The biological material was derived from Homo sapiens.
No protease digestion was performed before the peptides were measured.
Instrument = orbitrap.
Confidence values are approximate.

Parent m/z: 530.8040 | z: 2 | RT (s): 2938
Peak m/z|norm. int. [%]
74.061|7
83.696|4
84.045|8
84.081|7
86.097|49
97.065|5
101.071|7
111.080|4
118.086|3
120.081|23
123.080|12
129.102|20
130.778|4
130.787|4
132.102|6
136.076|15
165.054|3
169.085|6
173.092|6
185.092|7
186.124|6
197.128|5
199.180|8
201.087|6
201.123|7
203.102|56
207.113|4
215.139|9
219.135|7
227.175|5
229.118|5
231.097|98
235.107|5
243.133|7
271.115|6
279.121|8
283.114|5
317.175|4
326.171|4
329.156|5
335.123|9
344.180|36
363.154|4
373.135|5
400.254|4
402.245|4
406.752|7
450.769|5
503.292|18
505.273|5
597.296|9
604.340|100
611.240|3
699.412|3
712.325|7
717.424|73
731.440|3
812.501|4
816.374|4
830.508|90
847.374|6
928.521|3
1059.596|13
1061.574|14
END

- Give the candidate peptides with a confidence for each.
  TELLTTQRV - high, 99%

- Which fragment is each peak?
  - 118.09: y1 +V
- 402.25: y3 +QR
- 503.29: y4 +T
- 604.34: y5 +T
- 717.42: y6 +L
- 830.51: y7 +L
- 231.10: b2 +TE
- 344.18: b3 +L
- 699.41: y6-H2O
- 812.50: y7-H2O
- 406.75: y7-H2O^2
- 326.17: b3-H2O
- 74.06: a1
- 203.10: a2
- 197.13: int. LT-H2O
- 199.18: int. LL-CO
- 215.14: int. LT
- 227.18: int. LL
- 243.13: int. EL
- 84.05: immonium E-H2O
- 86.10: immonium L/I
- 101.07: immonium Q

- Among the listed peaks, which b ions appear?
  b2 and b3.

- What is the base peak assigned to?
  m/z 604.340 is assigned as y5, that is, the last 5 residues (TTQRV), charge 1+.